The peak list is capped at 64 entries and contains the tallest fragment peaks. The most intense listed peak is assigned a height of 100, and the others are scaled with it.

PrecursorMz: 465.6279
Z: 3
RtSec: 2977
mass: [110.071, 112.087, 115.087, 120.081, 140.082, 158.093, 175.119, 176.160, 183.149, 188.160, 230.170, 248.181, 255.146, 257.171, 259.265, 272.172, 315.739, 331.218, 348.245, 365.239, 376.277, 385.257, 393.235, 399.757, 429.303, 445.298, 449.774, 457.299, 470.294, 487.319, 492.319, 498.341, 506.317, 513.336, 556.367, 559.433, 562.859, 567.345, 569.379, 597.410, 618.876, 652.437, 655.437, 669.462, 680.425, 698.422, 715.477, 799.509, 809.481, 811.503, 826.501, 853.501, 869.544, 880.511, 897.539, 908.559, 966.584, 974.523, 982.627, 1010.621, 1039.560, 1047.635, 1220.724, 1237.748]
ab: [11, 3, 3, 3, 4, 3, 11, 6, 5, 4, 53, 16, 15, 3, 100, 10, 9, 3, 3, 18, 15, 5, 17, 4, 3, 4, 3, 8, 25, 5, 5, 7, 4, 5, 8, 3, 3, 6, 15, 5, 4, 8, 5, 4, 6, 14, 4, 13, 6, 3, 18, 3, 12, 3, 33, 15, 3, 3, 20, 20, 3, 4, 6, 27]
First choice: (+229.16)-TRPIEAIIPR
Estimated probability: 99%
Alternative assignments: none in contention
Chemical formula: C60[13C]4H112N17[15N]O16
Error: +0.7 ppm
Intensity explained: 47%
Cleavages seen: 9 of 9
Source protein: Putative acetyl-CoA C-acetyltransferase YhfS (yhfS, O07618)
Protein's organism: Bacillus subtilis
Annotation:
175.12 → y1
272.17 → y2
385.26 → y3
498.34 → y4
569.38 → y5
698.42 → y6
811.50 → y7
908.56 → y8
331.22 → b1
487.32 → b2
826.50 → b5
897.54 → b6
1010.62 → b7
158.09 → y1-NH3
255.15 → y2-NH3
1047.64 → y9-NH3
470.29 → b2-NH3
567.35 → b3-NH3
680.43 → b4-NH3
809.48 → b5-NH3
880.51 → b6-NH3
869.54 → a6
982.63 → a7
112.09 → imm(R-NH3)
230.17 → cleaved tag

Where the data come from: The sample was sourced from Bacillus subtilis PY79. Sample conditions: strain: PY79; material: mature spores; extract: high pH reversed-phase peptide fraction; fraction: 6. Proteolytic enzyme: trypsin. The data come from Orbitrap Fusion.